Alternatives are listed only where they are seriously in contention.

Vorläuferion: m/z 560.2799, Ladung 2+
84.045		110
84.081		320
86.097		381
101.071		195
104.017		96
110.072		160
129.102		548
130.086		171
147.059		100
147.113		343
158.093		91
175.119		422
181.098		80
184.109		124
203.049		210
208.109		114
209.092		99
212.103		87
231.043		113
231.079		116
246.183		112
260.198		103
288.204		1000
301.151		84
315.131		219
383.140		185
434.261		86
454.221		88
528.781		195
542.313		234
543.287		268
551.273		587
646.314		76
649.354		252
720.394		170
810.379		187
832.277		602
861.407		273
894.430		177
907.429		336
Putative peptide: QPC[Propionamide]ASQSSLK
Chance of being right: 0.90
Mods: propionamide on C3
Theoretical neutral mass: 1118.5390 Da
Precursor mass error: +5.6 ppm
Matched intensity: 42%
Bond coverage: 6 of 9
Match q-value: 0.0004
Precursor neutral mass: 1118.545 Da
Residues whose order the peaks leave open: Q1-P2, S5-Q6
Peak assignments: immonium Q-NH3 = 84.05 | immonium K-NH3 = 84.08 | immonium L/I = 86.10 | a1 = 101.07 | y1-H2O = 129.10 | y1-NH3 = 130.09 | y1 = 147.11 | b2-H2O = 208.11 | b2-NH3 = 209.09 | y2 = 260.20 | b3-NH3 = 383.14 | y4 = 434.26 | precursor-H2O++ = 551.27 | y6 = 649.35 | y7 = 720.39 | y8 = 894.43

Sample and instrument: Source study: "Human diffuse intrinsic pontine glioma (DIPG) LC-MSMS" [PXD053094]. In terms of species, the sample is from Homo sapiens. Experimental condition: material: anti-Flag immunoprecipitate from whole-cell lysate; extract: Flag affinity pull-down, SDS-PAGE gel bands. Proteolysis was carried out with trypsin. Setup: Q Exactive HF, HCD.